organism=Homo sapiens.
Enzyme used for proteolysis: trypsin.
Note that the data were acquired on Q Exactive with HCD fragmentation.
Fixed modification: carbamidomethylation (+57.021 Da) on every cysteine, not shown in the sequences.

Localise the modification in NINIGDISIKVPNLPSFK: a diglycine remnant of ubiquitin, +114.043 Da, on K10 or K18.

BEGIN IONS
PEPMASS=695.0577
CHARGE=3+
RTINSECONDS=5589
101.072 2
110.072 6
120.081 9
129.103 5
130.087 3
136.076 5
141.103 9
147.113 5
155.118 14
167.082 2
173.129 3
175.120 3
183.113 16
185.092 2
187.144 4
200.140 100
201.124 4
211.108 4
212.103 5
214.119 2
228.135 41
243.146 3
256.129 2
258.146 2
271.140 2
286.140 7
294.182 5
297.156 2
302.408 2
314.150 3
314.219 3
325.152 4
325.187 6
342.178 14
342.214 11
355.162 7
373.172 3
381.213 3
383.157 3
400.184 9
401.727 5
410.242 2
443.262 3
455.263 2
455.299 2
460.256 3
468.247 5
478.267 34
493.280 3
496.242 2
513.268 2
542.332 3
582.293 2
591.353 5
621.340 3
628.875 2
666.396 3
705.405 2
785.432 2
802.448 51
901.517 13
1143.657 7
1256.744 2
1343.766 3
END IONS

y4 at 478.267, y7 at 802.448 and y8 at 901.517 will fit K10 but will not fit K18. The modification is assigned to K10: NINIGDISIK[GG]VPNLPSFK.

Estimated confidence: high, 99%
Fragment matches: y1 +K at 147.11, y2 +F at 294.18, y3 +S at 381.21, y4 +P at 478.27, y5 +L at 591.35, y7 +PN at 802.45, y7^2 at 401.73, y8 +V at 901.52, y9 +K[GG] at 1143.66, y10 +I at 1256.74, y10^2 at 628.88, y11 +S at 1343.77, b2 +NI at 228.14, b3 +N at 342.18, b4 +I at 455.26, y1-H2O at 129.10, y1-NH3 at 130.09, y4-H2O at 460.26, b2-NH3 at 211.11, b3-NH3 at 325.15, a2 at 200.14, int(PS-H2O) at 167.08, int(IS-CO) at 173.13, int(IS-H2O) at 183.11, int(PS) at 185.09, int(IS) at 201.12, int(PN) at 212.10, int(IGD) at 286.14, int(K[GG]V-CO) at 314.22, int(PNL) at 325.19, int(K[GG]V) at 342.21, int(GDIS) at 373.17, int(NIGD) at 400.18, int(SIK[GG]) at 443.26, int(IK[GG]V) at 455.30, int(SIK[GG]V) at 542.33, Imm-F at 120.08